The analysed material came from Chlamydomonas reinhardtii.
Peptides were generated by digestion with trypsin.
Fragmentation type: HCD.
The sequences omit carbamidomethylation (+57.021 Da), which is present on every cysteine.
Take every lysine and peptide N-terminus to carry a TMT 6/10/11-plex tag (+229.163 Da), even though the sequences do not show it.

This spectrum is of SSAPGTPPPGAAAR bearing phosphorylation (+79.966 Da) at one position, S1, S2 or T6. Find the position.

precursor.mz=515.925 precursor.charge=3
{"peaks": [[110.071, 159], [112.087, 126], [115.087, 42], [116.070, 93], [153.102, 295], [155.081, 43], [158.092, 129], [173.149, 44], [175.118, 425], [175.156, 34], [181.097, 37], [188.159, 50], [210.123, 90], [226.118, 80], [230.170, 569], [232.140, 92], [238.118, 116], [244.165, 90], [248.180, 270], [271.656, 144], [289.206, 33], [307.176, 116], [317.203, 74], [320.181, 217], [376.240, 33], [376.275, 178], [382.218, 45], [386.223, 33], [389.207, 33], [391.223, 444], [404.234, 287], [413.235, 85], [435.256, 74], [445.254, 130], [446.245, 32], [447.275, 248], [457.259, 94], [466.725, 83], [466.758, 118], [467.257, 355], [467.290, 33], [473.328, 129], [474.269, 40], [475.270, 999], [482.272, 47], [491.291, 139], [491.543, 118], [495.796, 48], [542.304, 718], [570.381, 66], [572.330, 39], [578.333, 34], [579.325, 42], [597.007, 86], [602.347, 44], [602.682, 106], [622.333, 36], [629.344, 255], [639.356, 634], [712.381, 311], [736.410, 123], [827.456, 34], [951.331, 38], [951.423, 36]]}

A modification at T6 accounts for b2 at 404.234, b3 at 475.270 and b5 at 629.344, whereas one at S2 does not. Compatible with b2 at 404.234, b3 at 475.270 and b5 at 629.344: T6. Not compatible: S1. Modification site T6, peptide SSAPGT(ph)PPPGAAAR.

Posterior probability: 99%
Ions assigned: 112.087 imm R-NH3, 155.081 internal PG, 158.092 y1-NH3, 175.118 y1, 226.118 internal APG, 230.170 tag ion, 271.656 y6++, 289.206 a1, 317.203 b1, 320.181 y7++, 376.240 a2, 386.223 b2-H2O, 404.234 b2, 445.254 y5, 447.275 a3, 457.259 b3-H2O, 475.270 b3, 542.304 y6, 622.333 y7-NH3, 629.344 b5, 639.356 y7, 712.381 b6-H3PO4, 736.410 y8